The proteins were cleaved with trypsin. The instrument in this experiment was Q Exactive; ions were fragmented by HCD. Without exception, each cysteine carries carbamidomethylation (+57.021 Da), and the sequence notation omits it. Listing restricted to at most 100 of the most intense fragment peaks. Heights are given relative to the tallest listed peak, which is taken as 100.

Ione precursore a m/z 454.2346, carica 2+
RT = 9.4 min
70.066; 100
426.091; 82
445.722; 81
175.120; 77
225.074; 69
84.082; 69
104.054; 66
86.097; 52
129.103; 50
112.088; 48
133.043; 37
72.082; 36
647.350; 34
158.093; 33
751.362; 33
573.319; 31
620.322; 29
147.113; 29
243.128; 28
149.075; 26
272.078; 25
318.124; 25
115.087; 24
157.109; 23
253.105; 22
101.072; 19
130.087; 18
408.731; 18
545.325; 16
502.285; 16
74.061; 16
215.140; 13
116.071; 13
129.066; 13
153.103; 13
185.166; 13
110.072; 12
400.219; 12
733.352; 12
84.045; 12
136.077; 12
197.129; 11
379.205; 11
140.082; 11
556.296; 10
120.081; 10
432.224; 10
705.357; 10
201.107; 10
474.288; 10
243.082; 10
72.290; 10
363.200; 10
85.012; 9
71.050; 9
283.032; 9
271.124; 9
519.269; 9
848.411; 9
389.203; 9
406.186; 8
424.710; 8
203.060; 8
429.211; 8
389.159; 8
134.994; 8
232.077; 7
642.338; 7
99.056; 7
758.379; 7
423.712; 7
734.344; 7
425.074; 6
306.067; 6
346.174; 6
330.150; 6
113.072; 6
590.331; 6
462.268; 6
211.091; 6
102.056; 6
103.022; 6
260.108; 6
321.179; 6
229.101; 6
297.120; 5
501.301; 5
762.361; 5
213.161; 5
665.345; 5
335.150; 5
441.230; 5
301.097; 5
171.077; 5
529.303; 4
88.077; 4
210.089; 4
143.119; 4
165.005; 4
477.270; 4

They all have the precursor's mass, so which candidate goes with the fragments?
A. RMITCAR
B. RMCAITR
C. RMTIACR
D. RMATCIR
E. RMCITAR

Candidate C. Tally of matched b and y ions: 6 for A, 5 for B, 10 for C, 4 for D and 4 for E.

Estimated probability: 0.99
Fragment ions:
imm(T)	74.061
imm(L/I)	86.097
imm(M)	104.054
imm(R-NH3)	112.088
imm(C(cam))	133.043
y1-H2O	157.109
y1-NH3	158.093
y1	175.120
b4-NH3 2+	243.128
b2-NH3	271.124
y2-NH3	318.124
y2	335.150
y3-NH3	389.159
b3	389.203
y3	406.186
parent-NH3 2+	445.722
a4	474.288
b4	502.285
y4	519.269
a5	545.325
b5-NH3	556.296
b5	573.319
y5	620.322
a6	705.357
b6	733.352
y6-NH3	734.344
y6	751.362